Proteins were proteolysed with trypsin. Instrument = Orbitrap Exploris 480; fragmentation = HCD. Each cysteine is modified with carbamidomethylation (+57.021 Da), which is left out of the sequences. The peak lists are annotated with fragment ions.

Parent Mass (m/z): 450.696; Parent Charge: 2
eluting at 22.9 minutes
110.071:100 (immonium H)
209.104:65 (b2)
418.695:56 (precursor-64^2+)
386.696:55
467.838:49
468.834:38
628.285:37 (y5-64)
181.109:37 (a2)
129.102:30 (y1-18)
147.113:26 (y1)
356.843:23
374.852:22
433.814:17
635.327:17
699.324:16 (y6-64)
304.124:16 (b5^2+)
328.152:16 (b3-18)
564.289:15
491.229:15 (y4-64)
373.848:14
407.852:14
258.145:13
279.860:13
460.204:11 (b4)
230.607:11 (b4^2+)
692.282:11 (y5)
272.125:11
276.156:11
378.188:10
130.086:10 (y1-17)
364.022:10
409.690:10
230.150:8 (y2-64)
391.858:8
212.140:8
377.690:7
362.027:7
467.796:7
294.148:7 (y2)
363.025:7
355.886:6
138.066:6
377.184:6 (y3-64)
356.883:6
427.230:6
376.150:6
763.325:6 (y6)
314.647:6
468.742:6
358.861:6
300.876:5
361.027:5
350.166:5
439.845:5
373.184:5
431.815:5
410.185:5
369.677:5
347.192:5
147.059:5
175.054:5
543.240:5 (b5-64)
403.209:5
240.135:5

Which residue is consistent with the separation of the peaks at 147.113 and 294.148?
Observed 147.035, residue mass 147.035, matched to methionine (M) with oxidation.

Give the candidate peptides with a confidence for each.
HAHNM[+15.9949]M[+15.9949]K (0.95)

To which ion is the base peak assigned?
Assignment for m/z 110.071: immonium H, i.e. the immonium ion of histidine.

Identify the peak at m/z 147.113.
That peak, m/z 147.113, is y1: the last residue (K), charge 1+.

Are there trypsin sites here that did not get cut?
Zero missed sites.

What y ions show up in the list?
y1, y2, y5 and y6.